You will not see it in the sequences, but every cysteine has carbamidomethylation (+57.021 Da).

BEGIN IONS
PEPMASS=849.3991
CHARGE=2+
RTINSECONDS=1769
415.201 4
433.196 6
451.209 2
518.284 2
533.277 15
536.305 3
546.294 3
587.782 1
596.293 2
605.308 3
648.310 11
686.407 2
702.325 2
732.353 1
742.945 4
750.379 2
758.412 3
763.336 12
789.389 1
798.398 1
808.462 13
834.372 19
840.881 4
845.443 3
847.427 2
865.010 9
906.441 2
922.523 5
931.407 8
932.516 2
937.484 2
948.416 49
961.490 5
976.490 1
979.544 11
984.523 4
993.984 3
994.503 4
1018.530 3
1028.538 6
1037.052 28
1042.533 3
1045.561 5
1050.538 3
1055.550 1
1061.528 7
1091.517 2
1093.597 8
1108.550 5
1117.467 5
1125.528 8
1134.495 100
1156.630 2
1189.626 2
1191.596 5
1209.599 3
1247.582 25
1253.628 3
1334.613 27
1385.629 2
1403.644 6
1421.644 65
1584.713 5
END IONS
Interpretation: LYSSLWNADDWATR
Probability: 0.98
Not ruled out: none in contention
Chemical formula: C77H108N20O24
Mass error: -0.5 ppm
Explained intensity: 63%
Bonds covered: 10 of 13
Ion assignments:
- y4, 533.277
- b5-H2O, 546.294
- y5, 648.310
- y12-H2O²⁺, 702.325
- b6, 750.379
- y6, 763.336
- y7, 834.372
- precursor-NH3²⁺, 840.881
- y8, 948.416
- y9-NH3, 1117.467
- y9, 1134.495
- y10, 1247.582
- y11, 1334.613
- y12-H2O, 1403.644
- y12, 1421.644
- y13, 1584.713

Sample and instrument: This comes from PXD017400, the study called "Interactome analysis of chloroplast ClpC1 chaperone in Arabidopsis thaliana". Derived from Arabidopsis thaliana. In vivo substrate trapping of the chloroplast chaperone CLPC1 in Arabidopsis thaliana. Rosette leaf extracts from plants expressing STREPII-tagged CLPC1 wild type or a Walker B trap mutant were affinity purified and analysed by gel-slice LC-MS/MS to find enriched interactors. Experimental condition: material: rosette leaf, StrepTactin affinity eluate. Digest: trypsin. Spectrometer: Q Exactive.